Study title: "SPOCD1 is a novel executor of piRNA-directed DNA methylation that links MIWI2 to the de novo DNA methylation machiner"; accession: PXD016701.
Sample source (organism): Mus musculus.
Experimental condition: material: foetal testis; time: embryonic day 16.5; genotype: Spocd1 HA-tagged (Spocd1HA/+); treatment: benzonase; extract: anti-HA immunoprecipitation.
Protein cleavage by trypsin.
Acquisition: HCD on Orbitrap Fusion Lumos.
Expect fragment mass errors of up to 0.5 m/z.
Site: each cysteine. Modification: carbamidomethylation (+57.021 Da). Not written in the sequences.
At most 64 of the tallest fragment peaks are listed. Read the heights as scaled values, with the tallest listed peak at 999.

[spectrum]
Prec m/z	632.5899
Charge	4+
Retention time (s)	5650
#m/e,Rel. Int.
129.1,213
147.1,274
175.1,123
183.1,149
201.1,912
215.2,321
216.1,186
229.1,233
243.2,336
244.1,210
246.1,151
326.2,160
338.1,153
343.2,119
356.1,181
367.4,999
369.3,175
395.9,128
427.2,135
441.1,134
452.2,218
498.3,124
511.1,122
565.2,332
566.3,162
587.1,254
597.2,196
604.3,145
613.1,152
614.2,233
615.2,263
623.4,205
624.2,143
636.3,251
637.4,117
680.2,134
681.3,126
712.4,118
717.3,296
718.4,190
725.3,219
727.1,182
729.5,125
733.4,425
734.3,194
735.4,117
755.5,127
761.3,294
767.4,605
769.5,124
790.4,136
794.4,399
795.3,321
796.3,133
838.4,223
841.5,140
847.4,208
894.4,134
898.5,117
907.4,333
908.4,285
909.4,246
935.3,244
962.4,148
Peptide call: DLNTSKPSVDKGLPLDGGPALSAFK [firm, 99%]
Modifications: none | Monoisotopic mass: 2526.3330 Da | Intensity explained: 45% | From protein: E3 ubiquitin-protein ligase RNF213 (Rnf213, E9Q555) | Location: 192-216
Peak identities:
147.1 → y1+ +K
452.2 → y4+ +SAF
565.2 → y5+ +L
636.3 → y6+ +A
733.4 → y7+ +P
367.4 → y7++
790.4 → y8+ +G
847.4 → y9+ +G
962.4 → y10+ +D
587.1 → y12++ +PL
935.3 → y19++
767.4 → y23+++
229.1 → b2+ +DL
343.2 → b3+ +N
794.4 → b24+++
427.2 → b4-NH3+
201.1 → a2+
727.1 → b14++ or y15-H2O++
566.3 → y5+ M+1
637.4 → y6+ M+1
734.3 → y7+ M+1